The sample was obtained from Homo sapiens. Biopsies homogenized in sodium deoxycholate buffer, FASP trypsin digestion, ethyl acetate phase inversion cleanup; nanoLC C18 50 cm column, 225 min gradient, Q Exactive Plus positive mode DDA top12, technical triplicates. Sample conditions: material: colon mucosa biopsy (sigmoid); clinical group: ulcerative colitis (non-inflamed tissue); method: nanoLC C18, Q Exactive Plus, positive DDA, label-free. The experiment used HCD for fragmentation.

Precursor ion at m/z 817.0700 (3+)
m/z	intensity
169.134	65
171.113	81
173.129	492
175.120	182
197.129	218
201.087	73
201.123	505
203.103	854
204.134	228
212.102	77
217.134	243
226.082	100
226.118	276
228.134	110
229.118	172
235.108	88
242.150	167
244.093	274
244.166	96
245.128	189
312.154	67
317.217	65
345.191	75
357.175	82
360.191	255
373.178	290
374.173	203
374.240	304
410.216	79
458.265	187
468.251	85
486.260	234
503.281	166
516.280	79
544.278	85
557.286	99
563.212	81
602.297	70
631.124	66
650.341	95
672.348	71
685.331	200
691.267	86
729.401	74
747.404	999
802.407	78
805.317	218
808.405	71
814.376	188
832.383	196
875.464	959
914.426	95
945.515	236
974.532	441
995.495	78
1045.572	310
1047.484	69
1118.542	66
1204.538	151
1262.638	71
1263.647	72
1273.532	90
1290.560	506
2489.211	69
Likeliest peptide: SIGDINQDGFQDIAVGAPFEGLGK at M+1
Estimated probability: 0.40
Next best: SIGDINQDGFQ[Deamidated]DIAVGAPFEGLGK 0.40
Measured neutral mass: 2448.188 Da (M+1 peak)
Marked peaks (first sequence): 204.134 y2, 317.217 y3, 374.240 y4, 503.281 y5, 650.341 y6, 747.404 y7, 875.464 y9, 974.532 y10, 1045.572 y11, 201.123 b2, 373.178 b4, 486.260 b5, 1047.484 b10, 1290.560 b12, 729.401 y7-18, 468.251 b5-18, 1273.532 b12-17, 173.129 a2, 458.265 a5, 171.113 internal-IG, 217.134 internal-PF-28, 226.118 internal-GAP, 228.134 internal-IN, 229.118 internal-DI, 244.093 internal-QD, 245.128 internal-PF, 357.175 internal-QDI, 374.173 internal-PFE, 544.278 internal-PFEGL